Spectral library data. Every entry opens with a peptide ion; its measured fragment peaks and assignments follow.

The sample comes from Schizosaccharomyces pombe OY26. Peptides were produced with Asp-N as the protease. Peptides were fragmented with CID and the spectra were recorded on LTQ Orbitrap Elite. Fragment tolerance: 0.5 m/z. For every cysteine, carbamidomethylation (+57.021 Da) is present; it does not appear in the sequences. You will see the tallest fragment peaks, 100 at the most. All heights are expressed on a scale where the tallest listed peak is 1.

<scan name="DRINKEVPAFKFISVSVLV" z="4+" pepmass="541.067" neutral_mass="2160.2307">
<mass_to_charge>231.11 427.41 428.31 433.78 442.11 454.51 459.16 476.59 477.37 479.23 483.77 486.24 487.42 496.16 498.27 505.25 511.11 512.03 513.35 559.31 562.60 566.09 566.95 568.20 573.17 576.55 577.50 582.48 583.75 585.95 591.41 594.00 595.87 599.63 601.11 605.58 611.48 613.78 614.45 615.94 617.51 621.60 622.39 623.10 627.35 629.22 630.55 631.62 632.61 635.23 637.21 638.64 643.26 644.65 645.77 649.55 654.51 655.55 661.20 664.69 667.18 670.41 672.96 676.31 677.46 682.32 683.33 684.19 703.98 723.42 780.24 855.61 890.91 899.11 908.22 916.48 964.52 966.48 973.42</mass_to_charge>
<relInt>0.04 0.01 0.05 0.01 0.01 0.04 0.02 0.01 0.01 0.14 0.04 0.02 0.02 0.02 0.01 0.01 0.02 0.23 0.02 0.01 0.01 0.01 0.02 0.02 0.01 0.02 0.01 0.09 0.02 0.06 0.01 0.01 0.01 0.07 0.01 0.17 0.12 0.01 0.06 0.01 0.01 0.02 0.01 0.07 0.02 0.03 0.02 0.01 0.10 0.11 0.02 0.31 0.02 0.94 0.02 0.06 0.01 0.01 0.03 0.01 0.02 0.09 0.12 0.29 0.02 1.00 0.01 0.01 0.01 0.01 0.03 0.01 0.01 0.02 0.01 0.01 0.02 0.02 0.02</relInt>
<ion>"y2" "" "b7^2+" "" "" "" "" "" "" "" "" "" "" "" "" "" "" "b9^2+" "" "" "" "" "" "" "" "" "" "b15^3+" "" "b10^2+" "" "" "" "" "" "y11^2+" "b16^3+" "" "" "" "" "" "" "" "b5" "" "" "" "" "" "" "" "" "b17^3+" "" "" "" "" "" "" "" "" "" "" "" "b18^3+" "" "" "" "" "b13^2+" "" "" "" "" "" "" "" ""</ion>
</scan>
How sure: confident, 99%

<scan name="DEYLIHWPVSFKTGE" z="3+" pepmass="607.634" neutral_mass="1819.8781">
<mass_to_charge>217.05 245.03 251.32 296.31 324.19 334.68 363.13 408.18 409.33 432.97 434.27 437.21 441.37 493.31 503.39 504.63 506.33 513.80 517.39 518.71 519.32 520.43 521.21 522.22 525.75 526.36 527.80 528.46 535.73 540.21 550.21 554.40 555.13 563.43 564.21 568.47 573.21 576.14 577.32 577.94 579.55 581.30 620.75 621.82 633.56 634.40 641.99 646.42 648.64 649.91 651.07 652.14 663.12 664.80 665.89 667.73 668.35 669.38 670.62 676.19 677.08 689.78 691.07 698.46 699.26 700.37 704.39 707.66 709.72 713.46 717.38 725.95 728.14 729.11 733.65 745.83 767.49 768.35 771.34 780.14 789.15 790.14 791.18 837.66 864.46 865.49 909.54 957.46 958.58 1040.71 1050.55 1051.66</mass_to_charge>
<relInt>0.05 0.10 0.01 0.01 0.02 0.01 0.02 0.09 0.02 0.03 0.02 0.02 0.01 0.01 0.01 0.02 0.01 0.04 0.02 0.01 0.02 0.02 0.07 0.01 0.04 0.04 0.08 0.02 0.02 0.01 0.02 0.01 0.01 0.07 0.02 0.02 0.01 0.01 0.07 0.02 0.01 0.06 0.02 0.01 0.01 0.02 0.01 0.02 0.01 0.01 0.34 0.01 0.02 0.01 0.01 0.01 0.27 0.05 0.01 0.01 0.01 0.02 0.02 0.02 0.02 0.02 0.02 0.46 0.01 0.02 0.02 0.01 0.02 0.01 0.01 0.02 0.05 0.02 0.03 0.03 1.00 0.03 0.01 0.01 0.10 0.03 0.02 0.02 0.01 0.01 0.03 0.01</relInt>
<ion>"a2" "b2" "" "" "" "" "" "b3" "b3 13C" "y8^2+" "y4" "" "" "" "" "" "" "" "" "" "" "" "b4" "b4 13C" "y9^2+" "" "b8^2+" "" "" "" "" "" "" "" "" "" "" "" "b9^2+" "" "" "y5" "" "" "" "b5" "" "" "" "" "y11^2+" "" "" "" "" "" "y6" "y6 13C" "" "" "" "" "" "" "" "" "" "y12^2+" "" "" "" "" "" "" "" "" "y7" "y7 13C" "b6" "" "y13^2+" "" "" "" "y8" "y8 13C" "" "b7" "b7 13C" "" "y9" "y9 13C"</ion>
</scan>
How sure: confident, 99%

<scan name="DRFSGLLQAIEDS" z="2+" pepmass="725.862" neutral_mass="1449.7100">
<mass_to_charge>314.23 332.18 350.22 358.17 429.21 463.28 480.91 485.92 494.88 506.25 507.25 516.34 529.01 534.34 537.29 542.31 551.53 557.52 559.69 593.36 602.21 606.97 610.93 612.27 615.95 616.82 627.23 631.83 632.82 637.74 639.13 644.33 650.17 662.37 663.65 670.36 673.59 676.37 677.31 680.57 682.13 690.30 697.66 698.44 742.69 744.31 748.71 761.65 766.30 775.51 781.87 787.70 789.46 790.68 792.58 794.75 795.82 798.37 800.43 803.84 804.70 805.86 808.75 811.33 813.56 814.36 830.33 831.82 835.58 836.32 841.82 842.77 843.79 847.47 851.55 852.39 857.35 857.98 858.73 865.99 867.29 888.73 889.64 890.28 891.91 893.16 894.15 895.44 917.58 918.57 928.23 946.69 949.73 957.42 988.59 989.63 1101.68 1102.67 1230.77 1231.93</mass_to_charge>
<relInt>0.35 0.11 0.16 0.06 0.15 0.14 0.07 0.05 0.44 0.11 0.07 0.11 0.06 0.16 0.05 0.07 0.35 0.09 0.13 0.05 0.07 0.13 0.38 0.07 0.23 0.08 0.06 0.05 0.06 0.05 0.06 0.09 0.06 0.36 0.12 0.06 0.27 0.59 0.14 0.07 0.06 0.11 0.08 0.11 0.05 0.05 0.06 0.13 0.12 0.26 0.05 0.09 0.84 0.25 0.07 0.11 0.07 0.17 0.08 0.11 0.15 0.05 0.07 0.05 0.14 0.97 0.08 0.06 0.05 0.07 0.16 0.05 0.06 0.09 0.07 0.11 0.15 0.10 0.05 0.06 0.07 0.07 0.06 0.10 0.05 0.05 0.06 0.09 0.92 0.30 0.09 0.05 0.06 0.05 0.73 0.27 1.00 0.40 0.18 0.09</relInt>
<ion>"" "y3-H2O" "y3" "" "" "y4" "" "" "b9^2+" "b4" "" "y5-H2O" "" "y5" "" "" "b10^2+" "" "" "" "" "" "" "" "b11^2+" "" "" "" "" "" "" "y6-H2O" "" "y6" "" "" "b12^2+" "b6" "b6 13C" "" "" "" "" "" "" "" "" "" "" "y7" "" "" "b7" "" "" "" "" "" "" "" "" "" "" "" "" "" "" "" "" "" "" "" "" "" "" "" "" "" "" "" "" "" "" "" "" "" "" "" "b8" "b8 13C" "" "" "" "" "b9" "b9 13C" "b10" "b10 13C" "b11" "b11 13C"</ion>
</scan>
How sure: confident, 99%

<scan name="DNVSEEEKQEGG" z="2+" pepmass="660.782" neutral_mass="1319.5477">
<mass_to_charge>230.06 244.10 329.13 372.17 398.25 399.15 416.17 443.29 457.07 470.50 474.96 497.29 500.40 510.29 513.48 514.35 517.24 518.24 519.52 521.59 527.11 527.94 529.14 530.34 536.68 537.65 545.22 546.22 547.07 548.78 551.62 556.64 567.17 568.63 571.28 572.73 577.74 579.19 580.51 584.32 585.98 593.55 594.80 595.41 596.20 599.23 600.21 601.25 602.12 602.86 609.90 612.58 613.88 614.74 616.39 617.31 619.65 622.36 623.49 625.31 626.37 628.18 629.33 630.28 631.20 633.89 634.80 674.38 677.32 714.69 736.44 758.38 770.32 771.17 776.40 777.41 785.43 786.40 798.07 803.78 806.47 807.57 860.32 887.50 898.46 905.41 906.55 917.38 931.59 974.41 975.45 992.48 993.44 1016.44 1042.55 1059.50 1060.50 1091.49 1092.63 1188.58</mass_to_charge>
<relInt>0.14 0.06 0.11 0.04 0.03 0.04 0.04 0.04 0.03 0.11 0.05 0.03 0.05 0.03 0.06 0.06 0.03 0.14 0.15 0.06 0.04 0.40 0.08 0.09 0.06 0.04 0.09 0.10 0.04 0.07 0.04 0.03 0.07 0.06 0.04 0.10 0.12 0.04 0.15 0.05 0.22 0.23 0.41 0.06 0.04 0.06 0.04 0.06 0.20 1.00 0.05 0.20 0.04 0.19 0.13 0.04 0.03 0.07 0.22 0.03 0.06 0.03 0.15 0.09 0.06 0.03 0.04 0.04 0.04 0.04 0.04 0.04 0.04 0.04 0.16 0.06 0.04 0.05 0.07 0.17 0.04 0.05 0.06 0.03 0.03 0.06 0.04 0.04 0.06 0.06 0.05 0.30 0.10 0.06 0.04 0.13 0.06 0.05 0.03 0.04</relInt>
<ion>"b2" "y3-H2O" "b3" "y4-H2O" "b4-H2O" "b4-NH3" "b4" "" "" "" "" "" "" "" "" "" "a5" "y5" "" "" "" "" "" "b9^2+" "" "" "b5" "y10^2+" "" "" "" "" "" "" "" "" "" "" "" "" "" "" "b10^2+" "" "" "" "" "" "" "" "" "" "" "" "" "" "" "" "b11^2+" "" "" "" "y6-H2O" "" "" "" "" "b6" "" "" "" "y7-H2O" "" "" "y7" "y7 13C" "b7-H2O" "b7-NH3" "" "" "" "" "" "y8-H2O" "" "y8" "y8 13C" "" "" "y9-H2O" "" "y9" "y9 13C" "" "b9-NH3" "b9" "b9 13C" "y10" "y10 13C" ""</ion>
</scan>
How sure: confident, 99%

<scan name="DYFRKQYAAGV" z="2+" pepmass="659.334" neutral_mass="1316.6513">
<mass_to_charge>219.19 251.09 279.14 455.26 470.84 489.32 492.50 500.78 514.75 520.42 523.09 528.94 536.75 543.45 545.19 549.99 552.48 558.38 563.56 570.82 572.57 577.57 579.35 582.39 583.27 585.57 587.18 590.36 591.77 592.65 597.50 599.55 601.02 602.08 606.85 610.27 614.43 615.45 617.34 620.98 622.21 626.55 628.08 629.34 630.58 632.51 664.86 678.84 683.04 684.55 685.49 689.20 693.57 695.55 701.27 703.20 709.73 710.49 711.44 713.15 717.53 718.51 719.41 721.89 723.58 726.50 727.46 735.99 737.02 747.72 749.65 750.92 752.21 754.96 758.47 762.09 762.72 764.21 771.53 776.92 780.59 782.44 784.79 788.94 794.57 795.64 796.74 802.82 820.56 821.54 838.43 839.64 843.12 849.54 865.52 866.62 909.57 1001.53 1002.48 1072.49</mass_to_charge>
<relInt>0.08 0.27 0.08 0.08 0.08 0.11 0.09 0.09 0.28 0.13 0.23 0.14 0.16 0.14 0.08 0.12 0.12 0.22 0.11 0.11 0.25 0.09 0.08 0.19 0.08 0.15 0.08 0.08 0.11 0.10 0.07 0.16 0.18 0.97 0.10 0.76 0.11 0.21 0.09 0.08 0.09 0.18 0.22 0.18 0.12 0.52 0.09 0.18 0.13 0.09 0.07 0.42 1.00 0.11 0.33 0.07 0.10 0.19 0.08 0.09 0.35 0.17 0.16 0.90 0.13 0.11 0.08 0.08 0.12 0.08 0.10 0.20 0.16 0.08 0.60 0.13 0.71 0.08 0.09 0.09 0.09 0.08 0.10 0.07 0.17 0.08 0.10 0.14 0.10 0.09 0.28 0.10 0.09 0.11 0.20 0.17 0.08 0.15 0.08 0.14</relInt>
<ion>"" "a2" "b2" "" "" "" "" "" "" "" "" "" "" "" "" "" "" "" "" "" "" "" "" "b4" "b4 13C" "" "" "" "" "" "" "" "" "y10^2+" "" "" "" "" "" "" "" "" "" "" "" "" "" "" "" "" "" "" "" "" "" "" "" "b5" "b5 13C" "" "" "" "" "" "" "" "" "" "" "" "" "" "" "" "" "" "" "" "" "" "" "" "" "" "" "" "" "" "b6-H2O" "" "b6" "" "" "" "" "" "" "b7" "b7 13C" "b8"</ion>
</scan>
How sure: confident, 99%